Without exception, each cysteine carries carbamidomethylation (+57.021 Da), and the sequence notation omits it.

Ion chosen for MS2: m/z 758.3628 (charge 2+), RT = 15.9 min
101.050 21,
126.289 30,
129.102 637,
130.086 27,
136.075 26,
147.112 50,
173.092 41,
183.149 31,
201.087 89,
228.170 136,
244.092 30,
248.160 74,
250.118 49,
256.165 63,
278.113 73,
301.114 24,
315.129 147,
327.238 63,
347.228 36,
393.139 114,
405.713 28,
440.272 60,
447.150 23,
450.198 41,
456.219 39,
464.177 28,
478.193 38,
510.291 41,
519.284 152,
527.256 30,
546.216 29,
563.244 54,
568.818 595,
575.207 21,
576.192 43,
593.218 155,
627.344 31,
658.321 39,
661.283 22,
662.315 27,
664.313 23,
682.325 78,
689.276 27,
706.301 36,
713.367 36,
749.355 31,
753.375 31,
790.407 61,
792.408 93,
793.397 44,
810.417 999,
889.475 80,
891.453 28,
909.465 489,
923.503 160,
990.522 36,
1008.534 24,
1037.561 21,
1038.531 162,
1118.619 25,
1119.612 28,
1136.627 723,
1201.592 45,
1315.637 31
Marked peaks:
129.102 → y1-H2O
130.086 → y1-NH3
136.075 → imm. Y
147.112 → y1
173.092 → a2
201.087 → b2
315.129 → b3
393.139 → internal NYD
405.713 → y7^2
440.272 → y3
450.198 → a4
478.193 → b4
527.256 → internal PSADR
575.207 → b5-H2O
576.192 → b5-NH3
593.218 → b5
658.321 → y11^2
664.313 → internal PSADRH
689.276 → b6-NH3
706.301 → b6
713.367 → y6
749.355 → p-H2O^2
792.408 → y7-H2O
793.397 → y7-NH3
810.417 → y7
923.503 → y8
1038.531 → y9
1201.592 → y10
1315.637 → y11
Shortlist: {"AENYDIPSADRHK": "very high, 99%"}
Elemental formula: C64H98N20O23 | Theoretical neutral mass: 1514.7114 Da | Backbone bonds with an ion: 8 of 12 | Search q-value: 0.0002 | Precursor neutral mass: 1514.711 Da | Order not shown by the fragments: A1-E2, S8-D10, R11-H12

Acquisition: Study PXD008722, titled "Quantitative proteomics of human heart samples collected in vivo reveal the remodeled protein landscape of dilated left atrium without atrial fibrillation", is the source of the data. The sample comes from Homo sapiens. The sample: material: right atrium biopsy; clinical group: mitral valve regurgitation; fraction: 3. Digestion enzyme: trypsin. Instrument: Q Exactive, HCD.